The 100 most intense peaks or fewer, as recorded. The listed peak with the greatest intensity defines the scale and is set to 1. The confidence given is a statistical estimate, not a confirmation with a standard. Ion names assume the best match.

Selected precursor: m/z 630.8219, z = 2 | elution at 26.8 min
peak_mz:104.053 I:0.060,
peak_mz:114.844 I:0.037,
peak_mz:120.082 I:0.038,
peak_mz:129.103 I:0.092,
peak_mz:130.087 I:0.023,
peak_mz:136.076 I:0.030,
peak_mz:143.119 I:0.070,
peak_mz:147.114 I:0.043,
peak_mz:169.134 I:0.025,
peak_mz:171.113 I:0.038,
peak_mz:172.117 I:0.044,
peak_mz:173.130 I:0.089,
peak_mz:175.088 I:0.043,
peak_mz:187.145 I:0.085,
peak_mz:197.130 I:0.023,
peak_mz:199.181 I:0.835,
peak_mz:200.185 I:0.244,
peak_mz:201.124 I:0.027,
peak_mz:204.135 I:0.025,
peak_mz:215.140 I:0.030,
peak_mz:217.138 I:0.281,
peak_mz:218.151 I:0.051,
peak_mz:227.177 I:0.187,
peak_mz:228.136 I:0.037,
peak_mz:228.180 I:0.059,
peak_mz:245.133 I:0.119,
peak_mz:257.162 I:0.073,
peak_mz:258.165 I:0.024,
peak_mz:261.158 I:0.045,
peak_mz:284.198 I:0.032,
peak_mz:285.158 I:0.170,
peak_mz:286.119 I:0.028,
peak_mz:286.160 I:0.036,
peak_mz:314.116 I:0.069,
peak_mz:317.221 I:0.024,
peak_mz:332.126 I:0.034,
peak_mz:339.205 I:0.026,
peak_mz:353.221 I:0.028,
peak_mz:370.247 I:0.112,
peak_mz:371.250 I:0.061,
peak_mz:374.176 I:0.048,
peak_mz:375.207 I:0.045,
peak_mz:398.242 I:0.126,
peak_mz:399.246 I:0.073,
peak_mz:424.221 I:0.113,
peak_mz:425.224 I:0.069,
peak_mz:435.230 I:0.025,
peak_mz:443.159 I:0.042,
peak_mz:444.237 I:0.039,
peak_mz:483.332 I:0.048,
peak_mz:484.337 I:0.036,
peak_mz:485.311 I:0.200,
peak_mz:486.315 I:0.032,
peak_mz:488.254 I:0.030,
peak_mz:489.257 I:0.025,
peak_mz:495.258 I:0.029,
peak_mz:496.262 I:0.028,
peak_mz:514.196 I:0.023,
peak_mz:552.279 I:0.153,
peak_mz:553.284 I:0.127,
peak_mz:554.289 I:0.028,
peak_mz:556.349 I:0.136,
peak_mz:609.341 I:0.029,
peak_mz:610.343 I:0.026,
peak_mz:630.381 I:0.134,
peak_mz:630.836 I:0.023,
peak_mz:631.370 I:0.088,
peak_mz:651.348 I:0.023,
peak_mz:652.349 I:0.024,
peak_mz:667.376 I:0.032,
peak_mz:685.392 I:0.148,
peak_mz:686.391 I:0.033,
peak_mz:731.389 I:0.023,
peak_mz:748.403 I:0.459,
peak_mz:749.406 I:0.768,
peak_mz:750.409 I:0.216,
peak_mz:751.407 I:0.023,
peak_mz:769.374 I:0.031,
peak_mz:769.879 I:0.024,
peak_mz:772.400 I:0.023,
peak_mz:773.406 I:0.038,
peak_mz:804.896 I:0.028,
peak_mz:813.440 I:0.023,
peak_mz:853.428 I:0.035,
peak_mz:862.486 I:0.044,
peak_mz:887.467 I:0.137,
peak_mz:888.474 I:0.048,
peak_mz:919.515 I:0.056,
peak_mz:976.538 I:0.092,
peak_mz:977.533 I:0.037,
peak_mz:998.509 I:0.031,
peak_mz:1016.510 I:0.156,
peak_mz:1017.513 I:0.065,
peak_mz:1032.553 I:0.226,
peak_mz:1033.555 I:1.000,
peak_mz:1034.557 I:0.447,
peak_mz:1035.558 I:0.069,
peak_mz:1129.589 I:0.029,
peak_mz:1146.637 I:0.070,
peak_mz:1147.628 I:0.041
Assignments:
ion	m/z
a2	217.138
y5	485.311
y9	1016.510
y7	685.392
y8	887.467
y6	556.349
b2	245.133
y4-H2O	370.247
y1-H2O	129.103
y9+i	1017.513
y4-H2O+i	371.250
Imm-M	104.053
y2	218.151
b3	374.176
y8+i	888.474
y1	147.114
y8^2	444.237
y7+i	686.391
y5+i	486.315
y7-H2O	667.376
y9-H2O	998.509
y10	1129.589
y2-NH3	201.124
APAV internal	339.205
y8-H2O^2	435.230
y3	317.221
y1-NH3	130.087
Peptide: MLEW(ox)EAPAVAK (confidence 99%)
Molecular formula: C57H89N13O17S; Precursor mass error: +5.7 ppm; Backbone bonds with an ion: 9 of 10; Source protein: Malate dehydrogenase (C3Y92_04735, A0A4P6HIF0)
Looks chimeric with: IIGGGLPVGAYGGK, charge 2, m/z 629.87; its peaks: y2 204.135, b2 227.177, y3 261.158, b3 284.198, b5 398.242, y4 424.221, y5 495.258, y6 552.279, y7 651.348, y8 748.403, y12 1032.553

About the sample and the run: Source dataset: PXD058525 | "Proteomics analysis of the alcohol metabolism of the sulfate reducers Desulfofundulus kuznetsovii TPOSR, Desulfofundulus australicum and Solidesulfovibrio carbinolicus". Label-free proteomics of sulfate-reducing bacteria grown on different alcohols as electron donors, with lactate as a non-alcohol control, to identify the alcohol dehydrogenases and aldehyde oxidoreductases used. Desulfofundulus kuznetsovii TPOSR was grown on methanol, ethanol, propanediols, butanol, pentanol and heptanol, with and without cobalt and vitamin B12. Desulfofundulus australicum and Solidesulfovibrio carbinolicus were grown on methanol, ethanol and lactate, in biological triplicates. Sample details: material: cells; genotype: wild type; treatment: electron donor: methanol; dose: 20 mM; medium: sulfate basal medium with cobalt and vitamin B12; time: mid-exponential phase. Digestion: trypsin. For these measurements the instrument was Orbitrap Exploris 480 and fragmentation was done by HCD.